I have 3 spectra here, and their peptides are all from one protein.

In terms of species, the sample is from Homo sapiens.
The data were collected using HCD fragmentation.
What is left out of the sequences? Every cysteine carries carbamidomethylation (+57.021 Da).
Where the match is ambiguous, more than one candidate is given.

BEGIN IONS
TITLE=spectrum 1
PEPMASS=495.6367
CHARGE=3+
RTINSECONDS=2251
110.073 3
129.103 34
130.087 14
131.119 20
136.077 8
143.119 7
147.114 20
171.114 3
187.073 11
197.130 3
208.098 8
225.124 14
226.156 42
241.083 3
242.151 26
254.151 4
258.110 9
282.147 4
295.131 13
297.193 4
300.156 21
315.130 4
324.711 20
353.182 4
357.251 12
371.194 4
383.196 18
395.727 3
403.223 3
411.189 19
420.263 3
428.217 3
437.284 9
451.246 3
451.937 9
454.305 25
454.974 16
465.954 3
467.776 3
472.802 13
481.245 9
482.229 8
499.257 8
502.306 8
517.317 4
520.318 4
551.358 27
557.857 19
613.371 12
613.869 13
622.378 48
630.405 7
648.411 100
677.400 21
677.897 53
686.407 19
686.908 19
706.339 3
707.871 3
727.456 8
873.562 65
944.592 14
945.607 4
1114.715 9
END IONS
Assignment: IQEGLAPKPPPPIK [very high]
Peak identities: y1-H2O 129.103, y1-NH3 130.087, internal-GL-CO 143.119, y1 147.114, internal-GL 171.114, internal-EG 187.073, b2-NH3 225.124, internal-PK 226.156, b2 242.151, internal-QE 258.110, internal-EGL-H2O 282.147, internal-APK 297.193, internal-EGL 300.156, internal-QEG 315.130, y6^2 324.711, b3-H2O 353.182, y3 357.251, b3 371.194, b4-NH3 411.189, internal-PKPP 420.263, b4 428.217, y8^2 437.284, y4 454.305, b9^2 467.776, y9^2 472.802, internal-PPPPI 502.306, internal-PKPPP 517.317, y5 551.358, y11^2 557.857, y12-H2O^2 613.371, y12-NH3^2 613.869, y12^2 622.378, y6 648.411, y13-H2O^2 677.400, y13-NH3^2 677.897, y13^2 686.407, y13^2 M+1 686.908, y8 873.562, y9 944.592, y11 1114.715

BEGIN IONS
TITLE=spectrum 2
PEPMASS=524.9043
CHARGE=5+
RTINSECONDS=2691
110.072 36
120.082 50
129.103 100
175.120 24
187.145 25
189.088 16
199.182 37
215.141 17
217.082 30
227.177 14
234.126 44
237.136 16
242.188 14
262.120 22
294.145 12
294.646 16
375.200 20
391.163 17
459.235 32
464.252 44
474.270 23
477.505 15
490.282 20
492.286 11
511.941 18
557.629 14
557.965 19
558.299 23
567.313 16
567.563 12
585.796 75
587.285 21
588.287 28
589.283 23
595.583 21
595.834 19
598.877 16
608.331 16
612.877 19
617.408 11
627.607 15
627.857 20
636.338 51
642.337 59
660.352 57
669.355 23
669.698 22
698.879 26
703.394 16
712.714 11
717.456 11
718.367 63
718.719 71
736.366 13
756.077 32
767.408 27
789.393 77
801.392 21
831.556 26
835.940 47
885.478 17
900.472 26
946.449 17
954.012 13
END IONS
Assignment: LKLLFVHVHHLINEYRPHQAR [very high]
Peak identities: Imm-H 110.072, Imm-F 120.082, y1 175.120, b2 242.188, y7^2 464.252, y12^3 511.941, y13^3 557.629, y13^3 M+1 557.965, y13^3 M+2 558.299, y9^2 585.796, y5 608.331, b10^2 612.877, y15^3 636.338, y10^2 642.337, y16^3 669.355, y11^2 698.879, y18^3 756.077, y12^2 767.408, y13^2 835.940, y14^2 885.478, y15^2 954.012

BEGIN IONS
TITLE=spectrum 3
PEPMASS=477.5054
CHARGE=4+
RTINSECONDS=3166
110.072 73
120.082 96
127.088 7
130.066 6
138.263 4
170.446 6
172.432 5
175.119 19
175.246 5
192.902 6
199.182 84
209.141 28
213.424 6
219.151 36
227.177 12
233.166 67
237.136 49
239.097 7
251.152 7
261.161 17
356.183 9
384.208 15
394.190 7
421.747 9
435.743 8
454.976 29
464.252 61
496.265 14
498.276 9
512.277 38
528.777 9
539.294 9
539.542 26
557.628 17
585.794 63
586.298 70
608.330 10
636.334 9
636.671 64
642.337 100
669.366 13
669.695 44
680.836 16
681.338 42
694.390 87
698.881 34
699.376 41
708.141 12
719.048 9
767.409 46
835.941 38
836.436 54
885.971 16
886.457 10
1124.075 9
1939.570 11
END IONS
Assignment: HVHHLINEYRPHQAR [very high]
Peak identities: Imm-H 110.072, y1 175.119, a2 209.141, b2 237.136, b3-H2O 356.183, y12^4 384.208, y7^2 464.252, y8^2 528.777, y13^3 557.628, y9^2 585.794, y9^2 M+1 586.298, y5 608.330, precursor^3 636.334, y10^2 642.337, y11^2 698.881, y13^2 835.941, y13^2 M+1 836.436

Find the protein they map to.
Mediator of RNA polymerase II transcription subunit 7 (MED7, O43513).

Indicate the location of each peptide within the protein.
IQEGLAPKPPPPIK (26-39), LKLLFVHVHHLINEYRPHQAR (112-132), HVHHLINEYRPHQAR (118-132).

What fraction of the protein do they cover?
35 of its 233 residues (15%).